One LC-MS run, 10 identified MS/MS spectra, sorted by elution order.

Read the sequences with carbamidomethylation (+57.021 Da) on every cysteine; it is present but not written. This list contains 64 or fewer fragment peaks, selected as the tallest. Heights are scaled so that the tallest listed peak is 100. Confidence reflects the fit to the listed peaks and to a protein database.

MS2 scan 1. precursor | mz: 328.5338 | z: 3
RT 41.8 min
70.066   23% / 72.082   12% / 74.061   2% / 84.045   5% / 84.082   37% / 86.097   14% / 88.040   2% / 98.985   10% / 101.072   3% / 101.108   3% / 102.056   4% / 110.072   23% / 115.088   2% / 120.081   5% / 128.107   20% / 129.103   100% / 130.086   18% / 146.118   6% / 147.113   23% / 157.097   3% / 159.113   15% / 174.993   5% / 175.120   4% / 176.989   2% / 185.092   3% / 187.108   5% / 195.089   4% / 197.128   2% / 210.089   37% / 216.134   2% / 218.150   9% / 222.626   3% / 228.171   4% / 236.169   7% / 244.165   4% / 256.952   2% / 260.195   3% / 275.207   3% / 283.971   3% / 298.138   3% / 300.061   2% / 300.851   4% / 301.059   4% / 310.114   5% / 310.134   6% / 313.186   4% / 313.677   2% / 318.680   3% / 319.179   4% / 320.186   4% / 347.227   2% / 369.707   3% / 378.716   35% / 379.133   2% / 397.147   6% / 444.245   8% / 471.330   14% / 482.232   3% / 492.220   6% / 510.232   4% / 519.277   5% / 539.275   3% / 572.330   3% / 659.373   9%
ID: VKPSKPEAK 99%
Modified residues: none
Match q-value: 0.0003
Fragment assignments: imm. P 70.066 | imm. V 72.082 | y1^2 74.061 | imm. E-H2O 84.045 | imm. K-NH3 84.082 | imm. K 101.108 | imm. E 102.056 | y1-H2O 129.103 | y1-NH3 130.086 | y1 147.113 | y2 218.150 | y4^2 222.626 | b2 228.171 | int. PEA 298.138 | int. KPS 313.186 | y7-H2O^2 369.707 | y7^2 378.716 | y4 444.245 | y6 659.373

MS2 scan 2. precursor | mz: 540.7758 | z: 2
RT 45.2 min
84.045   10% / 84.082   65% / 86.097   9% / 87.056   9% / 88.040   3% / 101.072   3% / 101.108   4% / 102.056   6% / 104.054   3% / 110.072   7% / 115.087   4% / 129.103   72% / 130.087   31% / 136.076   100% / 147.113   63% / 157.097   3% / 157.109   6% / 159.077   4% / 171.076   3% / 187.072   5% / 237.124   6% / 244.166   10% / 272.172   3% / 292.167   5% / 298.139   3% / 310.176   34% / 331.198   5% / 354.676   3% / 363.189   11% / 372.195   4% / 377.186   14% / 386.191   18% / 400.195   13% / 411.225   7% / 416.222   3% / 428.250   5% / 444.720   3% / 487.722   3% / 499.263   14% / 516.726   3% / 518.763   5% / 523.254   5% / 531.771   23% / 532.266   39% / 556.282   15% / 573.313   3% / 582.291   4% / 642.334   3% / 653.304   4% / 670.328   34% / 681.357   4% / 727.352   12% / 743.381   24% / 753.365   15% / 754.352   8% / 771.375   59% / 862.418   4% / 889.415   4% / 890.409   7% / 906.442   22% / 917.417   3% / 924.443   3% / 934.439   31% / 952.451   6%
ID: RNEVGNTYK 99%
Modified residues: none
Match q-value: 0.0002
Fragment assignments: imm. E-H2O 84.045 | imm. K-NH3 84.082 | imm. N 87.056 | imm. K 101.108 | imm. E 102.056 | y1-H2O 129.103 | y1-NH3 130.087 | imm. Y 136.076 | y1 147.113 | int. VG 157.097 | y2-H2O 292.167 | y2 310.176 | a3 372.195 | b7-H2O^2 377.186 | b7^2 386.191 | b3 400.195 | y3 411.225 | b4 499.263 | precursor-H2O^2 531.771 | precursor-NH3^2 532.266 | b5 556.282 | y5 582.291 | a6 642.334 | b6-NH3 653.304 | b6 670.328 | y6 681.357 | a7 743.381 | b7-H2O 753.365 | b7-NH3 754.352 | b7 771.375 | a8 906.442 | b8-NH3 917.417 | y8 924.443 | b8 934.439

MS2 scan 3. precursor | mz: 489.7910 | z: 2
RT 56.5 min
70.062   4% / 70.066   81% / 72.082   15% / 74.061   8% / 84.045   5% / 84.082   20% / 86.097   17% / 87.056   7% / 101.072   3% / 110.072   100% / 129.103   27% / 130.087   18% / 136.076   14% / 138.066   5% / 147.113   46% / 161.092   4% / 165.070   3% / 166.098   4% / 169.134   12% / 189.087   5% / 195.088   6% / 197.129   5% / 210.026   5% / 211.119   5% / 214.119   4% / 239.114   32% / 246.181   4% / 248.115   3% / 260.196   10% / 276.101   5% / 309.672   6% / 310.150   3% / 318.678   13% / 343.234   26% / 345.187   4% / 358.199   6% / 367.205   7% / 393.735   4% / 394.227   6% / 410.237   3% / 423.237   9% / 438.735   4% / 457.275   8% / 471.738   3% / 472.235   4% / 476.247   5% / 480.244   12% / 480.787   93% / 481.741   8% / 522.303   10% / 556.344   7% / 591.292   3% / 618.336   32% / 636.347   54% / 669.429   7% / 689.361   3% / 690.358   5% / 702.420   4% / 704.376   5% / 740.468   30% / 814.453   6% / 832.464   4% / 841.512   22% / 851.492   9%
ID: HTAIVNPVK 99%
Modified residues: none
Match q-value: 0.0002
Fragment assignments: imm. P 70.066 | imm. V 72.082 | imm. T 74.061 | imm. K-NH3 84.082 | imm. L/I 86.097 | imm. N 87.056 | imm. H 110.072 | y1-H2O 129.103 | y1-NH3 130.087 | y1 147.113 | int. PV-CO 169.134 | int. PV 197.129 | a2 211.119 | int. VN 214.119 | b2 239.114 | y2 246.181 | b6-H2O^2 309.672 | b3 310.150 | b6^2 318.678 | y3 343.234 | b7-H2O^2 358.199 | b7^2 367.205 | int. VNPV 410.237 | b4 423.237 | y4 457.275 | precursor-H2O^2 480.787 | b5 522.303 | y5 556.344 | b6-H2O 618.336 | b6 636.347 | y6 669.429 | y7 740.468 | b8-H2O 814.453 | b8 832.464 | y8 841.512

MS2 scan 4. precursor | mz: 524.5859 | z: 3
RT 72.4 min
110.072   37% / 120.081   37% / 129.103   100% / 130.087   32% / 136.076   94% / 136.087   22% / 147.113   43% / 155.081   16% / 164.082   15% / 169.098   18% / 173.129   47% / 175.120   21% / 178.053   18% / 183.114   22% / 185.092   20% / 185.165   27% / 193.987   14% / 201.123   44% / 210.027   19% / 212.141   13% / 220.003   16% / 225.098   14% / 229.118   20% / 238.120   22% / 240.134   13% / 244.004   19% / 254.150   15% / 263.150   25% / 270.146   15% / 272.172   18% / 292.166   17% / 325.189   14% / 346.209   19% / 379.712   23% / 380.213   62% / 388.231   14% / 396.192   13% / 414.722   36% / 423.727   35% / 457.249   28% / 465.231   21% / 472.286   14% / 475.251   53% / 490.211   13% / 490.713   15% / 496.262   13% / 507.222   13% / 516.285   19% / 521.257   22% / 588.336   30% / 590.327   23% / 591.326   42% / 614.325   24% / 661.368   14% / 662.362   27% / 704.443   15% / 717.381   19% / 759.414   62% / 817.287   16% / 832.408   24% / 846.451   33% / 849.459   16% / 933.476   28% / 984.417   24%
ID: YKFM(+15.99)GPDEIEAQK 99%
Modified residues: oxidation on M4
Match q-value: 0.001
Fragment assignments: imm. F 120.081 | y1-H2O 129.103 | y1-NH3 130.087 | imm. Y 136.076 | y1 147.113 | b2 292.166 | y3 346.209 | y8^2 465.231 | y4 475.251 | y5 588.336 | y6 717.381 | y7 832.408 | b8 984.417

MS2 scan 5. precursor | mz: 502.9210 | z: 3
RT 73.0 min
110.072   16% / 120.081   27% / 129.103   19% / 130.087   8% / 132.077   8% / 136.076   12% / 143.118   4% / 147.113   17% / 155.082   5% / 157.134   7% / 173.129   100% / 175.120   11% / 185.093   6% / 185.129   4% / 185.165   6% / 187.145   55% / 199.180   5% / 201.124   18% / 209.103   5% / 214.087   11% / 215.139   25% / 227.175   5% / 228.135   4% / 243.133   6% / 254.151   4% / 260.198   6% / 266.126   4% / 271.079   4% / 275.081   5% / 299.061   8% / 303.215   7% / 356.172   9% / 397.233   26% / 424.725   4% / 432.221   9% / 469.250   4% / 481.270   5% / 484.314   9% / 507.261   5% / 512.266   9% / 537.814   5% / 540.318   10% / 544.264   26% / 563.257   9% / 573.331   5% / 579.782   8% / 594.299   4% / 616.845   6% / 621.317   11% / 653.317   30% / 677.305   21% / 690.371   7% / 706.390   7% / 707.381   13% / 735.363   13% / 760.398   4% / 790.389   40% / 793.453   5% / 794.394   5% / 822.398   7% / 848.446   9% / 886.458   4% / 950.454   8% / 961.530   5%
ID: NCSAILLSETDKR 90% / SLFAHQDSIM(+15.99)NVK isolated at M+1 5%
More than one peptide fits the precursor and some of the fragments.
Modified residues: only the fixed ones
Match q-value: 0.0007
Fragment assignments, taking the likeliest candidate: y1 175.120 | b2 275.081 | y2 303.215 | y7^2 424.725 | y8^2 481.270 | y9^2 537.814 | y10^2 573.331 | y11^2 616.845 | y6 735.363 | y7 848.446 | y8 961.530

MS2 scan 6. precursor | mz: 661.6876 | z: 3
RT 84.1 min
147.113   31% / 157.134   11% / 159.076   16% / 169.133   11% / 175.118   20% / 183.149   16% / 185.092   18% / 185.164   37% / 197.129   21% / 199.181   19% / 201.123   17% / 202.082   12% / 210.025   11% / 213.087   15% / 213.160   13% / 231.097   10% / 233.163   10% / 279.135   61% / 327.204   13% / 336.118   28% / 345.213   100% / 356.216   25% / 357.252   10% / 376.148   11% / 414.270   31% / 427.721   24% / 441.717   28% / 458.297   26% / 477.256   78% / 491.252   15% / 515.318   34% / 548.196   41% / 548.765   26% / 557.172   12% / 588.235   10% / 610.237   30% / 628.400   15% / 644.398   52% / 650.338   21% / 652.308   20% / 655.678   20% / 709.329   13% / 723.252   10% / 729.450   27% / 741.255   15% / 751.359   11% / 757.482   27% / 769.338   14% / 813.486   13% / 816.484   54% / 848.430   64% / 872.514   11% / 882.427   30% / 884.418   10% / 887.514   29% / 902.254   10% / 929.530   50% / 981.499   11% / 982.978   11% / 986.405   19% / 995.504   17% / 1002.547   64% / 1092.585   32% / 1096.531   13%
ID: (-17.03)-QDKREELVDASTLTGPIK 99%
Modified residues: cyclisation to pyroglutamate on the N-terminus
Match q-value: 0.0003
Fragment assignments: y1 147.113 | y3 357.252 | y4 414.270 | b7^2 441.717 | b8^2 491.252 | y5 515.318 | b9^2 548.765 | y6 628.400 | precursor-H2O^3 655.678 | y7 729.450 | b6 769.338 | y8 816.484 | b7 882.427 | y9 887.514 | b8 981.499 | y10 1002.547 | b9 1096.531

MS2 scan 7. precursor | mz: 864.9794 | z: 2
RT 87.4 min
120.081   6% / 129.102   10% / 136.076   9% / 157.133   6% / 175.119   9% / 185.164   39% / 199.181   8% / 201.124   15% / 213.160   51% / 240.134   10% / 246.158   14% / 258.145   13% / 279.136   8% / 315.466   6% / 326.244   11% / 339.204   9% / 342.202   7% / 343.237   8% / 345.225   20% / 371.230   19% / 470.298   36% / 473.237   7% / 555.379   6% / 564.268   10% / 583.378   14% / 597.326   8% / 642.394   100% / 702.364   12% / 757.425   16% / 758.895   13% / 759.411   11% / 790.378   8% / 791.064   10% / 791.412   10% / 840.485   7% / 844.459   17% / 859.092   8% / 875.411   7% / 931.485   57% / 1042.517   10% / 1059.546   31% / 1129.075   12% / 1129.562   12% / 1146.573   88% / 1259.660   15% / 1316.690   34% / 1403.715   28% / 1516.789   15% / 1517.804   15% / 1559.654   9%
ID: LVISGLSQSSDPSIVAR 99%
Modified residues: none
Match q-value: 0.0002
Fragment assignments: y1 175.119 | a2 185.164 | int. IS 201.124 | b2 213.160 | int. ISG-H2O 240.134 | y2 246.158 | int. ISG 258.145 | b3 326.244 | y3 345.225 | int. ISGL 371.230 | b5 470.298 | b6 583.378 | y6 642.394 | y14^2 702.364 | y7 757.425 | y8 844.459 | y9 931.485 | y10-NH3 1042.517 | y10 1059.546 | y11-NH3 1129.562 | y11 1146.573 | y12 1259.660 | y13 1316.690 | y14 1403.715 | y15 1516.789 | y15 iso1 1517.804

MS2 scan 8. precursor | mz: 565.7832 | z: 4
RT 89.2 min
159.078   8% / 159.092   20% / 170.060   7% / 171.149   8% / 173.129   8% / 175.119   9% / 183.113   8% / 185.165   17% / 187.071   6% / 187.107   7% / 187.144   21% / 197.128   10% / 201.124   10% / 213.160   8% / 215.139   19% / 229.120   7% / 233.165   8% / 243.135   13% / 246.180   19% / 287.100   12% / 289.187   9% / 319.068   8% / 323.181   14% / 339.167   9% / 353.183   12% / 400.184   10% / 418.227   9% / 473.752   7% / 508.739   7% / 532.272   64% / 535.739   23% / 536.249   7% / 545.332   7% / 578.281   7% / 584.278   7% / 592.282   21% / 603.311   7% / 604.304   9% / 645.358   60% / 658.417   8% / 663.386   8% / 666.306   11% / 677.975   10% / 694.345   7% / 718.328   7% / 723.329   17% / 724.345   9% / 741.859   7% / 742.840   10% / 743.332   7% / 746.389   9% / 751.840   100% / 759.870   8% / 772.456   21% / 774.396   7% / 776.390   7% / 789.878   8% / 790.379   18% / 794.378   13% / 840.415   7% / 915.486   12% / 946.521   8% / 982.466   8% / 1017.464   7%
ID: ALCHTSDREIFDGIIGNDVK 90%
Modified residues: only the fixed ones
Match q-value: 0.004
Fragment assignments: int. EI-CO 215.139 | int. EI 243.135 | y2 246.180 | int. GND 287.100 | y6^2 323.181 | int. IGND 400.184 | y5 532.272 | b9^2 535.739 | b10^2 592.282 | y6 645.358 | b12^2 723.329 | b13-H2O^2 742.840 | b13-NH3^2 743.332 | b13^2 751.840

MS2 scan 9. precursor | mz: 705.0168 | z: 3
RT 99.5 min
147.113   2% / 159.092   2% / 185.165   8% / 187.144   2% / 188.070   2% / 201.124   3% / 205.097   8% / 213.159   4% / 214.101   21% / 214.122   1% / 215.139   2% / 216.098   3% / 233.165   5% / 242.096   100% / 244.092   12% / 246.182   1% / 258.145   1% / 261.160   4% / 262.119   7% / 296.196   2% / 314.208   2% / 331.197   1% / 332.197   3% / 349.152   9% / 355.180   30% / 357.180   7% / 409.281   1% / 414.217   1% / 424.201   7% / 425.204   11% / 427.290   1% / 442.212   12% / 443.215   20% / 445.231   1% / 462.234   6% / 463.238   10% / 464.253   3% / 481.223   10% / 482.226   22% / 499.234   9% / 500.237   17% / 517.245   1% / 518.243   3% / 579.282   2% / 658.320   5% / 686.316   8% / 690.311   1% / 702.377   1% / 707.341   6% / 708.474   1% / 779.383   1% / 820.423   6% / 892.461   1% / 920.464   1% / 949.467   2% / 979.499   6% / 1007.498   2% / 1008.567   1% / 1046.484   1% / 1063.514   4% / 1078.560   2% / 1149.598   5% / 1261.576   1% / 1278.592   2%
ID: VITLFTCSQNELQDSMVK 90%
Modified residues: only the fixed ones
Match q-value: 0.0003
Fragment assignments: y1 147.113 | a2 185.165 | b2 213.159 | y2 246.182 | b3-H2O 296.196 | b3 314.208 | b4-H2O 409.281 | b4 427.290 | y4 464.253 | y5 579.282 | y6-NH3 690.311 | y6 707.341 | y7 820.423 | y8 949.467 | y9-NH3 1046.484 | y9 1063.514 | y11-NH3 1261.576 | y11 1278.592

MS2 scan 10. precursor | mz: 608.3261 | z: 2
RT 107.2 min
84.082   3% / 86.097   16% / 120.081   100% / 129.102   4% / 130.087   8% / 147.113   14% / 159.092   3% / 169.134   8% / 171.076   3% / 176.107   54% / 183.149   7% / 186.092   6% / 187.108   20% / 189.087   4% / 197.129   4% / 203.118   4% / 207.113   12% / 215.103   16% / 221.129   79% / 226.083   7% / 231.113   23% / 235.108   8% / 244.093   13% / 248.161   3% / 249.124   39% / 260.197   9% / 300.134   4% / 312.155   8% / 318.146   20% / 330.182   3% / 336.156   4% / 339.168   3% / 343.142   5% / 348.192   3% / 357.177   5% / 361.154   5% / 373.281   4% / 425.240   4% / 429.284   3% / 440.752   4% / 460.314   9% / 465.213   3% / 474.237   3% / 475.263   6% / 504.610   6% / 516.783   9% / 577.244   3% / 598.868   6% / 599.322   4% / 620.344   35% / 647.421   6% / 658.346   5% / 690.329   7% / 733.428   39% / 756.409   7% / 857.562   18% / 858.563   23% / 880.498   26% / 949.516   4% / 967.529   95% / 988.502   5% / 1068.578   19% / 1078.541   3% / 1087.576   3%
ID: FTSFLCSILK 99%
Modified residues: only the fixed ones
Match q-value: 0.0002
Fragment assignments: imm. K-NH3 84.082 | imm. L/I 86.097 | imm. F 120.081 | y1-H2O 129.102 | y1-NH3 130.087 | y1 147.113 | int. TS-H2O 171.076 | int. TS 189.087 | int. SF-CO 207.113 | a2 221.129 | b2-H2O 231.113 | int. SF 235.108 | b2 249.124 | y2 260.197 | b3-H2O 318.146 | int. SFL-H2O 330.182 | b3 336.156 | int. LCS-H2O 343.142 | int. SFL 348.192 | int. LCS 361.154 | y3 373.281 | y7^2 440.752 | y4 460.314 | b4-H2O 465.213 | int. LCSI 474.237 | y8-H2O^2 475.263 | precursor-H2O^2 599.322 | y5 620.344 | y6 733.428 | y7 880.498 | y8-H2O 949.516 | y8 967.529 | y9 1068.578

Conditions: The sample was sourced from Saccharomyces cerevisiae. Experimental condition: treatment: anti-FLAG pull-down (bait Xrn1-FLAG); extract: SDS-PAGE in-gel tryptic digest. For digestion, trypsin was used. Instrument = Q Exactive; fragmentation = HCD.